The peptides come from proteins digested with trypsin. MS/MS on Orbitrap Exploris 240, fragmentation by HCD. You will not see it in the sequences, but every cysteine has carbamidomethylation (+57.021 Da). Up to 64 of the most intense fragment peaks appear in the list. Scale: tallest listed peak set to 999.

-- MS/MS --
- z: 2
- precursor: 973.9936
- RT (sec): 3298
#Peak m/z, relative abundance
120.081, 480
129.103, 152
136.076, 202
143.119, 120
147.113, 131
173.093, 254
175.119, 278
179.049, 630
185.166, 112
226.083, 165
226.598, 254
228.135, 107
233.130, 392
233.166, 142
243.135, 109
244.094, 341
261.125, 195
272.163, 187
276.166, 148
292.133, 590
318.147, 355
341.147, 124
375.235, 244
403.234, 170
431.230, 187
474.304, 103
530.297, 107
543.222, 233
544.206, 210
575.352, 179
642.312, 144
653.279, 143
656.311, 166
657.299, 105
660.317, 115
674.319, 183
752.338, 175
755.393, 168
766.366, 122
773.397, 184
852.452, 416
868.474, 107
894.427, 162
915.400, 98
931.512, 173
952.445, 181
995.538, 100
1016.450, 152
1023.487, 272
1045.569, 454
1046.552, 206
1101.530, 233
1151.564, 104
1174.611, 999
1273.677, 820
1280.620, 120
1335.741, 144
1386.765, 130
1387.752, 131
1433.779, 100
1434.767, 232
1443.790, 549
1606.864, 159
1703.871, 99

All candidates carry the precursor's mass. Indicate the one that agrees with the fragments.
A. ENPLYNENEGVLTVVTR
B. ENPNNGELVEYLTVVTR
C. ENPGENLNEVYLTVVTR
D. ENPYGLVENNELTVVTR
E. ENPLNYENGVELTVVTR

Chosen: D (ENPYGLVENNELTVVTR).

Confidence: 0.99
Peak annotations: immonium Y 136.076 | y1 175.119 | b2-H2O 226.083 | internal-PY-CO 233.130 | internal-EL 243.135 | b2 244.094 | internal-PY 261.125 | y2 276.166 | internal-PYG 318.147 | b3 341.147 | y3 375.235 | internal-PYGL 431.230 | y4 474.304 | internal-PYGLV 530.297 | b5-H2O 543.222 | b5-NH3 544.206 | y5 575.352 | b6-H2O 656.311 | b6-NH3 657.299 | b6 674.319 | b7 773.397 | y15 2+ 852.452 | y8 931.512 | y9 1045.569 | y10 1174.611 | y11 1273.677 | y12 1386.765 | y13 1443.790 | y14 1606.864